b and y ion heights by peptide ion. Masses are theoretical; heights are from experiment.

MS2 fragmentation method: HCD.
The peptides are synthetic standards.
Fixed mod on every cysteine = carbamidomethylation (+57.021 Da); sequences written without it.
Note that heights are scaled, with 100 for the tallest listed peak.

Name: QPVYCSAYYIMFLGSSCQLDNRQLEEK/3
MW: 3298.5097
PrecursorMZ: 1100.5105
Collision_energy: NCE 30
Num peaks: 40
147.113 21 y1
226.119 16 b2
276.155 42 y2
325.187 34 b3
405.198 24 y3
458.746 34 y7 2+
488.250 55 b4
518.282 13 y4
646.341 11 y5
716.846 5 y11 2+
760.362 16 y12 2+
802.442 11 y6
803.878 16 y13 2+
806.350 3 b7
832.389 68 y14 2+
888.931 39 y15 2+
916.485 76 y7
962.465 50 y16 2+
969.413 11 b8
1027.985 82 y17 2+
1031.512 29 y8
1084.527 66 y18 2+
1132.477 8 b9
1144.596 18 y9
1166.059 87 y19 2+
1245.561 3 b10
1247.591 71 y20 2+
1272.654 13 y10
1283.109 45 y21 2+
1326.625 100 y22 2+
1406.641 68 y23 2+
1432.685 16 y11
1488.172 21 y24 2+
1519.717 18 y12
1537.706 16 y25 2+
1577.209 5 b26 2+
1606.749 11 y13
1663.770 39 y14
1776.854 8 y15
1923.923 5 y16

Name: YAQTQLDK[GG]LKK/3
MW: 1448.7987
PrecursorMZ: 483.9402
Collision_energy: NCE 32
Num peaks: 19
147.113 40 y1
235.108 54 b2
275.208 32 y2
315.719 9 y4 2+
363.166 11 b3
373.232 4 y5 2+
388.292 18 y3
429.774 12 y6 2+
464.214 6 b4
493.803 13 y7 2+
544.327 82 y8 2+
592.273 3 b5
608.356 35 y9 2+
630.430 40 y4
643.875 100 y10 2+
745.457 56 y5
858.541 52 y6
986.599 22 y7
1087.647 35 y8

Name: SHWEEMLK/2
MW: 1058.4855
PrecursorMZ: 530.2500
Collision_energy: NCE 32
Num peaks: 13
147.113 40 y1
225.098 100 b2
260.197 24 y2
391.237 12 y3
411.178 16 b3
486.734 27 y7 2+
520.280 12 y4
540.220 7 b4
649.323 12 y5
669.263 24 b5
800.303 19 b6
835.402 70 y6
913.387 3 b7

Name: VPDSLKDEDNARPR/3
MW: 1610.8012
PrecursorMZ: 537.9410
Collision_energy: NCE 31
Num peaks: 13
175.119 5 y1
197.128 10 b2
307.180 35 y5 2+
364.694 10 y6 2+
399.187 20 b4
429.215 25 y7 2+
486.728 20 y8 2+
550.776 45 y9 2+
607.318 20 y10 2+
613.353 5 y5
650.834 70 y11 2+
708.347 100 y12 2+
756.874 85 y13 2+

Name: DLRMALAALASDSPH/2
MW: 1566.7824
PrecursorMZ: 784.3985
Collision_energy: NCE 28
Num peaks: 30
156.077 34 y1
229.118 2 b2
253.130 73 y2
340.162 22 y3
385.219 4 b3
421.731 3 b8 2+
455.188 4 y4
478.273 6 b9 2+
513.792 8 b10 2+
542.221 15 y5
557.308 2 b11 2+
587.297 4 b5
613.258 15 y6
658.337 6 b13 2+
670.343 5 y13 2+
700.381 6 b6
726.342 9 y7
726.885 100 y14 2+
771.418 10 b7
797.379 7 y8
842.455 16 b8
868.416 7 y9
955.539 19 b9
981.500 3 y10
1026.576 15 b10
1113.609 7 b11
1183.578 3 y12
1228.635 43 b12
1315.667 55 b13
1412.720 2 b14

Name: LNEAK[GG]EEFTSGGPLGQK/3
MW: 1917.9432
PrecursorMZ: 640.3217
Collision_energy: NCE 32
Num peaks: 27
147.113 10 y1
228.134 44 b2
271.668 4 y5 2+
275.171 6 y2
328.690 2 y7 2+
332.193 35 y3
357.177 18 b3
422.730 2 y9 2+
428.214 8 b4
445.277 4 y4
464.722 1 b7 2+
542.330 27 y5
599.351 30 y6
656.373 75 y7
670.352 5 b5
743.405 100 y8
746.376 10 y13 2+
781.894 4 y14 2+
799.394 4 b6
844.452 60 y9
846.415 6 y15 2+
903.437 2 y16 2+
928.437 8 b7
991.521 24 y10
1075.505 3 b8
1120.563 14 y11
1249.606 15 y12